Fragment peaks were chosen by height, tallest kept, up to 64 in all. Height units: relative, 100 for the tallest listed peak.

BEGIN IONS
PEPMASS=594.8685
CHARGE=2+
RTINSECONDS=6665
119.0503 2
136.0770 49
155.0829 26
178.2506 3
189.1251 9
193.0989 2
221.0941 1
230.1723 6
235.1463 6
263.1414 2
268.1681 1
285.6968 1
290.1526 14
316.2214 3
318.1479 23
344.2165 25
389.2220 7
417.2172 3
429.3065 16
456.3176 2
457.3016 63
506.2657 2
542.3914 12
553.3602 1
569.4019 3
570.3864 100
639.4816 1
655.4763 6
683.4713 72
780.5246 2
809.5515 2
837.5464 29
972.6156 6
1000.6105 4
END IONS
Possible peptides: {"[TMT6plex]-NLIIPGYVA": 0.99}
Elemental formula: C54[13C]4H94N11[15N]O14; Precursor mass error: +9.0 ppm; Cleavages seen: 7 of 8; Protein: CO dehydrogenase/acetyl-CoA synthase delta subunit, TIM barrel (Dhaf_2796, B8FXA1); Taxon: Desulfitobacterium hafniense; Neutral mass: 1187.722 Da; Specificity: one end was not made by the enzyme
Peak assignments:
mz,ion
136.0770,imm. Y
155.0829,internal PG
189.1251,y2
193.0989,internal GY-CO
221.0941,internal GY
230.1723,whole tag
235.1463,internal YV-CO
263.1414,internal YV
268.1681,internal IPG
316.2214,a1
318.1479,internal PGY
344.2165,b1
417.2172,internal PGYV
429.3065,a2
457.3016,b2
506.2657,y5
542.3914,a3
553.3602,b3-NH3
570.3864,b3
655.4763,a4
683.4713,b4
780.5246,b5
809.5515,a6
837.5464,b6
972.6156,a7
1000.6105,b7

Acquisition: organism=Desulfitobacterium hafniense DCB-2. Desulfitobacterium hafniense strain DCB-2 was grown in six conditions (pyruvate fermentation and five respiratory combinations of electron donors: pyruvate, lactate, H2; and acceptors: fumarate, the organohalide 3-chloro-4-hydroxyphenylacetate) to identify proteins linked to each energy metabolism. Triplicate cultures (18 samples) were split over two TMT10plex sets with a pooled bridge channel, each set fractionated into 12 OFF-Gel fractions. The digest was prepared with trypsin. Acquisition details: instrument Orbitrap Fusion Lumos, fragmentation HCD.